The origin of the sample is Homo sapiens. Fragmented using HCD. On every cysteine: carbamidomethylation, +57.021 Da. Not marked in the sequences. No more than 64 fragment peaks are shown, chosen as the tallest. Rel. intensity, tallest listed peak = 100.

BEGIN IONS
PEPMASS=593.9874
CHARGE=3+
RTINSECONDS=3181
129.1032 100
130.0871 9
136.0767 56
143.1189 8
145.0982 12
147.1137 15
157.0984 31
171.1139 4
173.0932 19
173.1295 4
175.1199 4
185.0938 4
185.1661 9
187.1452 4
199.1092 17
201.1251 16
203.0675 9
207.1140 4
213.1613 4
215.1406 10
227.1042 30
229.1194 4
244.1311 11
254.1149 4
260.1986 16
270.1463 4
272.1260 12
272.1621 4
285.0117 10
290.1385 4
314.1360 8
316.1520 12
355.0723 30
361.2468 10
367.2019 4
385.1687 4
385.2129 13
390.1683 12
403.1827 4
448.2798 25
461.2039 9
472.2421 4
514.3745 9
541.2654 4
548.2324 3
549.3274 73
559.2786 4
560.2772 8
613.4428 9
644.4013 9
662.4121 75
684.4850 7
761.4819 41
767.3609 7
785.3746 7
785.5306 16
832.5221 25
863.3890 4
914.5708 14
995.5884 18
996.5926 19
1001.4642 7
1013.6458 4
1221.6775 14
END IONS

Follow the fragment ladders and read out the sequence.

The precursor appears at m/z 593.9874 with charge 3+; its neutral mass is 1778.940 Da.

y-ion ladder, read starting at the C-terminus, from H2O plus a proton (19.018):
y1 147.1137: +128.0959 = K
y2 260.1986: +113.0849 = L/I
y3 361.2468: +101.0482 = T
y4 448.2798: +87.0330 = S
y5 549.3274: +101.0476 = T
y6 662.4121: +113.0847 = L/I
y7 761.4819: +99.0698 = V
y8 832.5221: +71.0402 = A
y9 995.5884: +163.0663 = Y
y11 1221.6775: +226.0891 = a gap consistent with E + P
Intact peptide (MH+) less the final y ion: 558.27 = a gap that this step does not resolve

Beginning at a proton (1.007), read the b ions from the N-terminus:
b? 157.0984: +156.0911 = a gap consistent with R, or G + V
b? 244.1311: +87.0327 = S
b? 472.2421: +228.1110 = a gap consistent with D + L/I, or E + V, or M + P
b? 559.2786: +87.0365 = S
b? 785.3746: +226.0960 = a gap consistent with E + P

Reading, N- to C-terminus: <156.0911>S<228.1110>S<226.0960>YAVLTSTLK (unresolved stretches are given as masses). Read L as L or I.

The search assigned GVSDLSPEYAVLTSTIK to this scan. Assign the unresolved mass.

Gap 156.0911 -> GV (156.090)
Gap 228.1110 -> DL (228.111)
Gap 226.0960 -> PE (226.095)
Total: 1778.930 Da calculated, 1778.940 Da from the precursor.

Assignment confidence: 99%
Marked peaks: {"129.1032": "a2+", "130.0871": "y1-NH3+", "136.0767": "imm Y", "143.1189": "internal AV-CO", "147.1137": "y1+", "157.0984": "b2+", "171.1139": "internal AV", "173.1295": "internal LS-CO", "185.0938": "internal SP", "185.1661": "internal VL-CO", "187.1452": "internal LT-CO", "199.1092": "internal PE-CO", "201.1251": "internal LS", "203.0675": "internal SD", "213.1613": "internal VL", "215.1406": "internal LT", "227.1042": "internal PE", "229.1194": "internal DL", "244.1311": "b3+", "260.1986": "y2+", "272.1260": "internal TST-H2O", "290.1385": "internal TST", "314.1360": "internal SPE", "316.1520": "internal SDL", "361.2468": "y3+", "390.1683": "internal PEY", "403.1827": "internal SDLS", "448.2798": "y4+", "461.2039": "internal PEYA", "472.2421": "b5+", "541.2654": "b6-H2O+", "549.3274": "y5+", "559.2786": "b6+", "560.2772": "internal PEYAV", "644.4013": "y6-H2O+", "662.4121": "y6+", "761.4819": "y7+", "767.3609": "b8-H2O+", "785.3746": "b8+", "832.5221": "y8+", "995.5884": "y9+", "996.5926": "y9+ M+1", "1001.4642": "b10-H2O+", "1221.6775": "y11+"}